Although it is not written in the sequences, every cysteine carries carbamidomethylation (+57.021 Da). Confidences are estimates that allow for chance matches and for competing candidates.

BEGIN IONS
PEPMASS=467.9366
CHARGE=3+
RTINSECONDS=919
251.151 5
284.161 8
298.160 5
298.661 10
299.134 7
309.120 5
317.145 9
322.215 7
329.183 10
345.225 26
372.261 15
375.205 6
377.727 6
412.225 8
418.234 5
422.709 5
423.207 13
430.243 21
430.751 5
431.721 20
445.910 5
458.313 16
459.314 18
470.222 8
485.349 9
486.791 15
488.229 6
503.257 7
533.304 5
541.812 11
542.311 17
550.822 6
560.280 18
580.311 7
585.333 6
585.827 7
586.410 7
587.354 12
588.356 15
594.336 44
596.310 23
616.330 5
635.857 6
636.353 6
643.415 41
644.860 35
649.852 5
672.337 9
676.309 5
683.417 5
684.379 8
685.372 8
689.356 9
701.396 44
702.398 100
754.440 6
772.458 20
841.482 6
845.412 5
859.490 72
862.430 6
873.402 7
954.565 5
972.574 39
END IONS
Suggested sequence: LTSQISEGTLKPK
How sure: very strong, 99%
Modified residues: none | Monoisotopic mass: 1400.7875 Da | Mass error: +0.3 ppm | Protein's organism: Myxococcus xanthus | Precursor neutral mass: 1400.788 Da | Residues whose order the peaks leave open: G8-T9, K11-K13
Annotated peaks: y(3) = 372.26, y(4) = 485.35, y(6) = 643.42, y(6)++ = 322.22, y(7) = 772.46, y(8) = 859.49, y(9) = 972.57, y(9)++ = 486.79, y(10)++ = 550.82, y(11)++ = 594.34, y(12)++ = 644.86, y(12)+++ = 430.24, y(7)-H2O = 754.44, y(7)-H2O++ = 377.73, y(8)-H2O = 841.48, y(9)-H2O = 954.57, y(10)-H2O++ = 541.81, y(10)-NH3++ = 542.31, y(11)-H2O++ = 585.33, y(11)-NH3++ = 585.83, y(12)-H2O++ = 635.86, y(12)-NH3++ = 636.35, b(3)-H2O = 284.16, b(4)-H2O = 412.23, internal-TSQ-H2O = 299.13, internal-TSQ = 317.15, internal-SQI = 329.18

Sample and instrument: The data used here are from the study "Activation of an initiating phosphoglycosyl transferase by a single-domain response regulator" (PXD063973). Organism: Myxococcus xanthus DK 1622. Experimental condition: strain: DK1622 background; material: cells. Proteins were cut into peptides with trypsin. Spectra were acquired by HCD fragmentation; the instrument was Orbitrap Exploris 480.